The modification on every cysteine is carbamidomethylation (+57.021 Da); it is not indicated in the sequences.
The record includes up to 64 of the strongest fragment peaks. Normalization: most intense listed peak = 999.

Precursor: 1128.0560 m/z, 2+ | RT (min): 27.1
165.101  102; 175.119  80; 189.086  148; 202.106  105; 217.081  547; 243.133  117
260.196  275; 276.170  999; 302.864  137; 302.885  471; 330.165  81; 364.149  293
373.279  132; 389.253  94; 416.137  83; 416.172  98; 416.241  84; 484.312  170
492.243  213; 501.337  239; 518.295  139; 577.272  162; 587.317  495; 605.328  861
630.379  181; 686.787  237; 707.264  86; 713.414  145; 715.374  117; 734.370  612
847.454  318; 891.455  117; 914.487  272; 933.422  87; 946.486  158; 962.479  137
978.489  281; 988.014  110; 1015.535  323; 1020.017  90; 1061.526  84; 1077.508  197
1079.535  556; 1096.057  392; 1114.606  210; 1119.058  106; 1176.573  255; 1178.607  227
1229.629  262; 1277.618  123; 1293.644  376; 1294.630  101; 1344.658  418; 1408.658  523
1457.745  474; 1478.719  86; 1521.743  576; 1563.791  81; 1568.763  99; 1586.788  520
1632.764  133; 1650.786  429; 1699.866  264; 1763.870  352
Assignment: SEFKLELDDVTSNM[Oxidation]EQIIK (firm)
Molecular formula: C97H159N23O36S; Error: -2.9 ppm; Bonds covered: 15 of 18; Observed mass: 2254.097 Da; Stretches of unproven order: S1-E2, N13-M14, I18-K19
Peak assignments: 276.170 -> FK internal | 605.328 -> b5 | 734.370 -> b6 | 1521.743 -> y13 | 1079.535 -> y9 | 217.081 -> b2 | 1408.658 -> y12 | 1586.788 -> y14-CH4SO | 587.317 -> b5-H2O | 1457.745 -> y13-CH4SO | 1650.786 -> y14 | 1344.658 -> y12-CH4SO | 1096.057 -> precursor-CH4SO^2 | 1763.870 -> y15 | 1015.535 -> y9-CH4SO | 847.454 -> b7 | 364.149 -> b3 | 978.489 -> y8 | 260.196 -> y2 | 914.487 -> y8-CH4SO | 1699.866 -> y15-CH4SO | 1229.629 -> y11-CH4SO | 1176.573 -> b10 | 501.337 -> y4 | 1178.607 -> y10 | 492.243 -> b4 | 1114.606 -> y10-CH4SO | 1077.508 -> b9 | 630.379 -> y5 | 484.312 -> y4-NH3 | 946.486 -> y16^2 | 189.086 -> a2 | 713.414 -> y6-CH4SO | 518.295 -> EFKL internal | 962.479 -> b8 | 1632.764 -> y14-H2O | 373.279 -> y3 | 1277.618 -> b11 | 243.133 -> LE internal | 891.455 -> y7 | 988.014 -> y17-CH4SO^2 | 1119.058 -> precursor-H2O^2 | 389.253 -> FKL internal | 1020.017 -> y17^2 | 1061.526 -> y9-H2O

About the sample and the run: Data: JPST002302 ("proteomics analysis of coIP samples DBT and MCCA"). The biological material was derived from Mus musculus. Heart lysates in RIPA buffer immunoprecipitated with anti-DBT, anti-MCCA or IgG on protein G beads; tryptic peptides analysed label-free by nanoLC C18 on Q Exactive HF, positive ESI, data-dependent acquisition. Conditions of this sample: genotype: wild type; treatment: anti-MCCA antibody pull-down. The digestion used trypsin. Precursors were fragmented using HCD.